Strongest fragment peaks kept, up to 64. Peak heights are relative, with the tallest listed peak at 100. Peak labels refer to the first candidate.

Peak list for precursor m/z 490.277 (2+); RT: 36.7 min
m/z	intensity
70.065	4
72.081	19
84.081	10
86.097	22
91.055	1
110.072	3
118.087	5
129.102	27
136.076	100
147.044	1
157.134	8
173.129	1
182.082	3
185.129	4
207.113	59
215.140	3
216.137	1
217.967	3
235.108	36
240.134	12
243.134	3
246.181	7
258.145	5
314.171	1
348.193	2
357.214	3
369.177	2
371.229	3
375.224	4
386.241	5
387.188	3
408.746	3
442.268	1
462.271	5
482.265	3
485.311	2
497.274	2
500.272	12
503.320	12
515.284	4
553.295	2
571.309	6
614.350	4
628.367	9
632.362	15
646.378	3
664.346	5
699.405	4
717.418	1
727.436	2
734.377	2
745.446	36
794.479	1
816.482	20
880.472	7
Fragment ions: imm Y at 136.076, a2 at 207.113, y6 at 745.446, b2 at 235.108, imm L/I at 86.097, y7 at 816.482, imm V at 72.081, y5 at 632.362, y4 at 503.320, int EK-H2O at 240.134, int LEKE at 500.272, imm K-NH3 at 84.081, int AL-CO at 157.134, y2 at 246.181, int KEK at 386.241, int EK at 258.145, y1 at 118.087, int AL at 185.129, y5-H2O at 614.350, y3 at 375.224, int EKEK at 515.284, y7^2 at 408.746, int LEK at 371.229, int LE at 243.134, y3-H2O at 357.214, int EKE at 387.188, int LE-CO at 215.140, b3 at 348.193, b6 at 734.377, y6-H2O at 727.436, int EKE-H2O at 369.177, y4-H2O at 485.311, int ALE at 314.171, int ALEK at 442.268
Best match: YALEKEKV 99%
Modifications: none | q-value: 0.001 | Protein match: DNA replication licensing factor MCM7 (MCM7, P33993) | Protein positions: 6-13 | Residues whose order the peaks leave open: none

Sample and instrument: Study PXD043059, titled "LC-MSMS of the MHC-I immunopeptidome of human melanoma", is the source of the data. Organism: Homo sapiens. Sample conditions: extract: MHC class I immunoprecipitated peptides. The analysis was done without digesting the sample with a protease. The instrument used was orbitrap.